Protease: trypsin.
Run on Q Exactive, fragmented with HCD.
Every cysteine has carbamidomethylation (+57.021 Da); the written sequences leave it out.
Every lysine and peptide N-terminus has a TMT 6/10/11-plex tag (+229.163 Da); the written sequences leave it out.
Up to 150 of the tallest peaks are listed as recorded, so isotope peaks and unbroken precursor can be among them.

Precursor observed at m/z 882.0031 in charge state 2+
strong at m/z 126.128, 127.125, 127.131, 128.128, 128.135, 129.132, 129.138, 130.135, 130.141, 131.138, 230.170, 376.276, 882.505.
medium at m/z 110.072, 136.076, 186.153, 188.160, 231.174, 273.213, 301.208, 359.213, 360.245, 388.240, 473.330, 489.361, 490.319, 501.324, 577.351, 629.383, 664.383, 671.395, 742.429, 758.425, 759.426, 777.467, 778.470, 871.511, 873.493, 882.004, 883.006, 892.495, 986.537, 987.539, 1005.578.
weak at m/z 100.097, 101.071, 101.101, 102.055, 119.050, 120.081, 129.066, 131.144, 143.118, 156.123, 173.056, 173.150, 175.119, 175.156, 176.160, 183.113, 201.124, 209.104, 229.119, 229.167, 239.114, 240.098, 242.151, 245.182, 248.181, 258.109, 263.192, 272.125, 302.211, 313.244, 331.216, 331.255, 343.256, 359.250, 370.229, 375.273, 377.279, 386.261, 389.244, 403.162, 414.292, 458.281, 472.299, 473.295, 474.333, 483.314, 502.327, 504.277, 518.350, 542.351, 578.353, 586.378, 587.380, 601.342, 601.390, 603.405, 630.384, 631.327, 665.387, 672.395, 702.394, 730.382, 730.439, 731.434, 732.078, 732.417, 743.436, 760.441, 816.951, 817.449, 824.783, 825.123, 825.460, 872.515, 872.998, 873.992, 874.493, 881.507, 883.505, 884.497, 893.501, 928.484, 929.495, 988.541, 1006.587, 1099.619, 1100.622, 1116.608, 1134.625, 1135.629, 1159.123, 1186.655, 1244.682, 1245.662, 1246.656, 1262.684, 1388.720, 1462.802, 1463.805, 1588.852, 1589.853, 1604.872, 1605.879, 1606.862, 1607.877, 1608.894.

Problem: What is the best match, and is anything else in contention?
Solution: ASLQELDLSSNK
Estimated confidence: 99%

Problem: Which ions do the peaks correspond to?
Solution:
ion	m/z
y1	376.276
y2	490.319
y3	577.351
y4	664.383
y5	777.467
y6	892.495
y7	1005.578
y8	1134.625
y9	1262.684
y11	1462.802
b1	301.208
b2	388.240
b3	501.324
b4	629.383
b5	758.425
b6	871.511
b7	986.537
b8	1099.619
b9	1186.655
y1-NH3	359.250
y2-NH3	473.295
y5-NH3	760.441
y8-H2O	1116.608
y9-NH3	1245.662
b2-H2O	370.229
b3-H2O	483.314
a1	273.213
a2	360.245
a3	473.330
a4	601.390
precursor-H2O 2+	872.998
precursor-NH3 2+	873.493
precursor 2+	882.004
SL-H2O internal	183.113
SL internal	201.124
LD internal	229.119
QE-H2O internal	240.098
LQ internal	242.151
QE internal	258.109
imm. Q	101.071
imm. E	102.055
intact tag	230.170
reporter ion	126.128
reporter ion	127.125
reporter ion	127.131
reporter ion	128.128
reporter ion	128.135
reporter ion	129.132
reporter ion	129.138
reporter ion	130.135
reporter ion	130.141
reporter ion	131.138
reporter ion	131.144
intact tag iso1	231.174
b1 iso1	302.211
y1 iso1	377.279
b2 iso1	389.244
a3 iso1	474.333
b3 iso1	502.327
y3 iso1	578.353
b4 iso1	630.384
y4 iso1	665.387
b5 iso1	759.426
y5 iso1	778.470
b6 iso1	872.515
precursor-NH3 2+ iso1	873.992
precursor-NH3 2+ iso2	874.493
precursor 2+ iso1	882.505
precursor 2+ iso2	883.006
precursor 2+ iso3	883.505
y6 iso1	893.501
b7 iso1	987.539
b7 iso2	988.541
y7 iso1	1006.587
b8 iso1	1100.622
y8 iso1	1135.629
y9-NH3 iso1	1246.656
y11 iso1	1463.805

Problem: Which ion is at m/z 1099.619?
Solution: The ion observed at m/z 1099.619 is b8. It represents the first 8 residues (ASLQELDL), charge 1+.